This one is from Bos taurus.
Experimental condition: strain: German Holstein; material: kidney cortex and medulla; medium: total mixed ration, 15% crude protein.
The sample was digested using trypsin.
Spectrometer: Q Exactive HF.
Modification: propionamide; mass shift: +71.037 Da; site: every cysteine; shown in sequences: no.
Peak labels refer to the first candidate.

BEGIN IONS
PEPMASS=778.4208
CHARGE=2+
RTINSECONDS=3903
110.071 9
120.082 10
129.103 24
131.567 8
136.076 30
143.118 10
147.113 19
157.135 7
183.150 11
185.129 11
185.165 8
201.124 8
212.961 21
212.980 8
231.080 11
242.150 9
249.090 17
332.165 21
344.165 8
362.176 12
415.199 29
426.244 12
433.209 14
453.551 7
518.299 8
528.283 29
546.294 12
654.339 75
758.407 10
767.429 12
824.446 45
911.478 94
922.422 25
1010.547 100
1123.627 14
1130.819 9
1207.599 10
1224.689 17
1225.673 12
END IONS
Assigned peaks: y4 = 426.244, y6 +PM = 654.339, y7 +I = 767.429, y8 +G = 824.446, y9 +S = 911.478, y10 +V = 1010.547, y11 +L = 1123.627, y12 +T = 1224.689, b2 +AI = 185.129, b3 +M[Oxidation] = 332.165, b4 +T = 433.209, b5 +L = 546.294, b4-H2O = 415.199, b5-H2O = 528.283, a2 = 157.135, a5 = 518.299, int(M[Oxidation]T-H2O) = 231.080, int(M[Oxidation]T) = 249.090, int(IM[Oxidation]T-H2O) = 344.165, int(IM[Oxidation]T) = 362.176
Top hit: AIM[Oxidation]TLVSGIPMGPPR (0.99)
Mass error: +0.5 ppm; Share of listed intensity explained: 69%; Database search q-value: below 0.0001; Protein: N-acetylneuraminate lyase (NPL, Q29RY9); Protein positions: 268-282; Species: Bos taurus; Order taken from the database: A1-I2, P10-M11, G12-R15